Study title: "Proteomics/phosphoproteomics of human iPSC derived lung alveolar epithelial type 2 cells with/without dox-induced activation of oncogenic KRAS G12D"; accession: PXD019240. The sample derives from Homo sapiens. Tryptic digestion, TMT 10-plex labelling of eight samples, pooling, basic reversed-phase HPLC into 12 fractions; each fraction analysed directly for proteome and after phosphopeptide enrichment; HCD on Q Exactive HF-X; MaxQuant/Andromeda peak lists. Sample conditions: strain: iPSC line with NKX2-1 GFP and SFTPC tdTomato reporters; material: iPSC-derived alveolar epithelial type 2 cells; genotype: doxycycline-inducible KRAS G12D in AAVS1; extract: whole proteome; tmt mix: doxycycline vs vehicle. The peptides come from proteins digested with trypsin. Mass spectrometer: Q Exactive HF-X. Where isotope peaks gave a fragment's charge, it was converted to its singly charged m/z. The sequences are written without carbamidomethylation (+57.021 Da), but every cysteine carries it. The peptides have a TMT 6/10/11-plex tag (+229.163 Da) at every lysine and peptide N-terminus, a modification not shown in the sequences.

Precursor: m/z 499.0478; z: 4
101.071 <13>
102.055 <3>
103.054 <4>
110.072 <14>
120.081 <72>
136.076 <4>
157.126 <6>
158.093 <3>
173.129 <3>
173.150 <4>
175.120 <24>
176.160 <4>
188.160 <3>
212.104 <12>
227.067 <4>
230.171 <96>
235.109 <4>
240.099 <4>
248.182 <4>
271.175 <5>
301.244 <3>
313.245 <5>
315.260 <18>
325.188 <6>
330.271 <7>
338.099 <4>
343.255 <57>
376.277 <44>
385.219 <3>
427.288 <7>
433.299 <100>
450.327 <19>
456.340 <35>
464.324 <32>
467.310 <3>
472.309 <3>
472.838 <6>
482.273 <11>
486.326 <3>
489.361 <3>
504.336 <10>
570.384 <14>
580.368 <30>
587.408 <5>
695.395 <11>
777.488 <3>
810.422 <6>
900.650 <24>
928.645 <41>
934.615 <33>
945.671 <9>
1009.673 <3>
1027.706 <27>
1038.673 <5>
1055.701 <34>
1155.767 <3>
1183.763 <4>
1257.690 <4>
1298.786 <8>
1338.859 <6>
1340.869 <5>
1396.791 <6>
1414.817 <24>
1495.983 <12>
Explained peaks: imm. Q at 101.071, imm. F at 120.081, whole tag at 230.171, a1 at 315.260, b1 at 343.255, y1 at 376.277, y9 4+ at 385.219, y2 at 433.299, b2 at 456.340, b4 2+ at 464.324, internal-NK at 472.309, internal-KQ at 486.326, b3 at 570.384, y3 at 580.368, y4 at 695.395, y5 at 810.422, a5 at 1027.706, b5-NH3 at 1038.673, b5 at 1055.701, a6 at 1155.767, b6 at 1183.763, b7 at 1298.786, b8-NH3 at 1396.791
Candidate sequences: {"ILNKQQDDFGK": "very high"}
Modifications: only the fixed ones
Monoisotopic mass: 1992.1613 Da
Precursor error: +0.4 ppm
Backbone bonds with an ion: 10 of 10
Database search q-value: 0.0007
Source protein: Serotransferrin (TF, Q29443)
Protein positions: 626-636
Protein's organism: Bos taurus
Measured neutral mass: 1992.162 Da